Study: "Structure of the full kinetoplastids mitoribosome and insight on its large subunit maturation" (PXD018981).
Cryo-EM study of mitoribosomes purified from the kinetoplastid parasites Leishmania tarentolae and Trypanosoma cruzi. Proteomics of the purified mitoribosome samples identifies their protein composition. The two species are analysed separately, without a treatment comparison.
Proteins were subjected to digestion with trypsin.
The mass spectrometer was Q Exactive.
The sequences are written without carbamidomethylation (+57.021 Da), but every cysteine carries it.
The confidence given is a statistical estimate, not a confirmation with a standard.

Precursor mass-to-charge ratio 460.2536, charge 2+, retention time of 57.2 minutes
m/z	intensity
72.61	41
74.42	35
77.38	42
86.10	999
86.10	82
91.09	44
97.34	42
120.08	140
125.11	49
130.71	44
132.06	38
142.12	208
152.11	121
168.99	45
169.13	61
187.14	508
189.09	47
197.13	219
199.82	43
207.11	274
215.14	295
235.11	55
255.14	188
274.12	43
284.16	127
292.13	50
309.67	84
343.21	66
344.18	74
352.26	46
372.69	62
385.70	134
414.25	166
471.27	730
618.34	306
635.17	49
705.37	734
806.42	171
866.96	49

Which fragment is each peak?
m/z 86.10: immonium L/I
m/z 120.08: immonium F
m/z 187.14: a2
m/z 189.09: internal TS
m/z 197.13: b2-H2O
m/z 207.11: internal SF-CO
m/z 215.14: b2
m/z 235.11: internal SF
m/z 255.14: y2-NH3
m/z 274.12: internal SFG-H2O
m/z 284.16: b3-H2O
m/z 292.13: internal SFG
m/z 309.67: y6++
m/z 343.21: y3
m/z 344.18: y7-H2O++
m/z 414.25: y4
m/z 471.27: y5
m/z 618.34: y6
m/z 705.37: y7
m/z 806.42: y8

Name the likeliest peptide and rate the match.
* LTSFGAAPR (high, 99%)

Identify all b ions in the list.
b2.